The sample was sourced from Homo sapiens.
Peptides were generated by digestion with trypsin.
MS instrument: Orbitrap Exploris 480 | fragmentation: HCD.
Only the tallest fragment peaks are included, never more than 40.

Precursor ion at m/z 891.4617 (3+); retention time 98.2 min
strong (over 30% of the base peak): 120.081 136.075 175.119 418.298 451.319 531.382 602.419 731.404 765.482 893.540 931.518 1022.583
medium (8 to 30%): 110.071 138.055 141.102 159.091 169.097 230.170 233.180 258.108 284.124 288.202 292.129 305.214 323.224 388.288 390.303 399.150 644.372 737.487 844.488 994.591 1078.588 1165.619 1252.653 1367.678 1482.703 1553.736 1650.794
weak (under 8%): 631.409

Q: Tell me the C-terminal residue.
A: Arginine [R].

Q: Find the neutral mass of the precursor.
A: From (m/z − 1.00728) × 3 we get 2671.363 Da.

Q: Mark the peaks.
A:
175.119  y1
288.202  y2
644.372  y5
731.404  y6
844.488  y7
931.518  y8
1078.588  y9
1165.619  y10
1252.653  y11
1367.678  y12
1482.703  y13
1553.736  y14
1650.794  y15
418.298  b1
531.382  b2
602.419  b3
765.482  b4
893.540  b5
1022.583  b6
390.303  a1
737.487  a4
994.591  a6
141.102  int PA-CO
169.097  int PA
258.108  int QE
284.124  int PAD
292.129  int YQ
399.150  int PADD
120.081  immonium F
136.075  immonium Y
305.214  cleaved tag

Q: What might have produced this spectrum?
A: [TMTpro]-LIAYQEPADDSSFSLSQEVLR (very high, 99%)

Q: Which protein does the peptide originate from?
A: Stimulator of interferon genes protein (STING1, Q86WV6), residues 311 to 331.

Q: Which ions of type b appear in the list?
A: b1, b2, b3, b4, b5 and b6.

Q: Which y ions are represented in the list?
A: y1, y2, y5, y6, y7, y8, y9, y10, y11, y12, y13, y14 and y15.